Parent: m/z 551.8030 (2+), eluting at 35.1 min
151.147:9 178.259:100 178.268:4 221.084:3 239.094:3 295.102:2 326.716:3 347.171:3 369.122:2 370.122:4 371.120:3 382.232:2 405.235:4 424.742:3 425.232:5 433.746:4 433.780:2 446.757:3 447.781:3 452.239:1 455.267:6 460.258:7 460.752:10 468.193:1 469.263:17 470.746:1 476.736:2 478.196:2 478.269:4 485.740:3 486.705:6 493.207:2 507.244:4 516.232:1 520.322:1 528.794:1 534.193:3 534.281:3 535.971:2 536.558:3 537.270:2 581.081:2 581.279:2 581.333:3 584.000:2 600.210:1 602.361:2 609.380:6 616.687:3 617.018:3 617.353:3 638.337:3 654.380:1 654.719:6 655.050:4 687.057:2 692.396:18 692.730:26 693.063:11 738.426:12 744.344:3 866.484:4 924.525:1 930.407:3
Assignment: KRNPLEQAF (confident)
Molecular formula: C49H79N15O14; Error: -1.5 ppm; Intensity explained: 19%; Bond coverage: 4 of 8; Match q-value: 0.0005; Protein match: Fatty acyl-CoA reductase 1 (FAR1, Q8WVX9); Protein positions: 327-335; Measured neutral mass: 1101.591 Da; Stretches of unproven order: K1-L5
Labelled peaks: y3-18 = 347.171, b7-18^2 = 424.742, b7-17^2 = 425.232, b7^2 = 433.746, b8-18^2 = 460.258, b8-17^2 = 460.752, b8^2 = 469.263, b5 = 609.380, b6 = 738.426, b7 = 866.484

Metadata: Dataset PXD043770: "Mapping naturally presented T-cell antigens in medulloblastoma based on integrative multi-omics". Sample from Homo sapiens. Tissue lysed in CHAPS buffer; HLA-I (W6/32) and HLA-II (Tü39/L243) immunoaffinity purification, TFA elution, ultrafiltration; some ZipTip C18 desalted, others direct injection; label-free DDA on Orbitrap Fusion Lumos. Digestion enzyme: none used. Mass spectrometer: Orbitrap Fusion Lumos. Fragmentation method: CID.